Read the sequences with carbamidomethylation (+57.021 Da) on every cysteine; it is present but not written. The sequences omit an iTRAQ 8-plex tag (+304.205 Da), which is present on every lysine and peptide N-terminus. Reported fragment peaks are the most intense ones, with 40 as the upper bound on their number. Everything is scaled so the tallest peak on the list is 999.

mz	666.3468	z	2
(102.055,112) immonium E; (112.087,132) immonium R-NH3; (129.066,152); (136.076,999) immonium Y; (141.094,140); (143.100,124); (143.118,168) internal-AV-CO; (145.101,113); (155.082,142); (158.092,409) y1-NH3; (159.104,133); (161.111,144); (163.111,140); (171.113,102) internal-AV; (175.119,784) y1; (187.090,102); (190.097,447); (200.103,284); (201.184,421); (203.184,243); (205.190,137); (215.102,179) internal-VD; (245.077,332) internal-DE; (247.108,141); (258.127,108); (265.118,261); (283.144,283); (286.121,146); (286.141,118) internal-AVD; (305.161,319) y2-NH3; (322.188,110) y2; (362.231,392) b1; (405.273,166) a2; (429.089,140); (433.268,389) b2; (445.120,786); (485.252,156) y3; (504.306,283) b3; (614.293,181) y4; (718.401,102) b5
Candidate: GAAVDEYFR
Reliability: 0.99
Modifications: only the fixed ones
Formula: C53[13C]7H90N15[15N]O18
Calculated mass: 1330.6824 Da
Precursor error: -2.5 ppm
Intensity explained: 54%
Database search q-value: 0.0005
Protein match: Histone-arginine methyltransferase CARM1 (Carm1, Q4AE70)
Location: 329-337
Residues the ladder does not order: V4-D5

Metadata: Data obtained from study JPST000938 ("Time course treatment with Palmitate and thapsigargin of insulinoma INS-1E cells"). Biological source: Rattus rattus. Proteins digested, iTRAQ 8-plex labelled, pooled, fractionated by liquid chromatography (fractions each run separately), analysed by LC-MS/MS on LTQ Orbitrap Velos. The sample: material: INS-1E insulinoma cells; strain: INS-1E. Proteins were cut into peptides with trypsin. MS/MS on LTQ Orbitrap Velos, fragmentation by HCD.